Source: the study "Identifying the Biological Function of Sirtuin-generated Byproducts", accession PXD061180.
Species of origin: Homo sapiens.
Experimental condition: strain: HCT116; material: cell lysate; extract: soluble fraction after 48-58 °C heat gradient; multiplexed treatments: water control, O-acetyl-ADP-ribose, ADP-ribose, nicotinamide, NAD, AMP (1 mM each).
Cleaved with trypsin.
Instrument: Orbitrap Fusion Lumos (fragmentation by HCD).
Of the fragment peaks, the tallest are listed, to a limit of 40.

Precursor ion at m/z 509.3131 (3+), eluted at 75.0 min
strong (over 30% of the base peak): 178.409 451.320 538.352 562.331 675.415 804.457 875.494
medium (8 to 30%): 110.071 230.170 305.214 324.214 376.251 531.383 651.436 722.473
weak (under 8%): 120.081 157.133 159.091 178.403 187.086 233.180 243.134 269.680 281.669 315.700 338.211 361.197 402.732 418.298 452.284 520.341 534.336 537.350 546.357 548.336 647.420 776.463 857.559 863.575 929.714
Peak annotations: 451.320 [y1 +K[TMTpro]], 538.352 [y2 +S], 269.680 [y2²⁺], 651.436 [y3 +L], 722.473 [y4 +A], 376.251 [b1 +[TMTpro]-A], 562.331 [b2 +W], 675.415 [b3 +L], 804.457 [b4 +E], 875.494 [b5 +A], 520.341 [y2-H2O], 534.336 [a2], 647.420 [a3], 776.463 [a4], 243.134 [LE internal], 159.091 [Imm-W], 305.214 [whole tag]
Possible sequences:
1. [TMTpro]-AWLEALSK[TMTpro]	very high
Modifications: a TMTpro tag on the N-terminus and a TMTpro tag on K8
Formula: C59[13C]14H118N12[15N]4O18
Backbone bonds with an ion: 7 of 7
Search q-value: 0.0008
Source protein: Solute carrier family 12 member 2 (SLC12A2, P55011)
Position in protein: 1185-1192
Species: Homo sapiens
Neutral mass: 1524.917 Da
Cleavage: one end was not made by the enzyme
Order taken from the database: none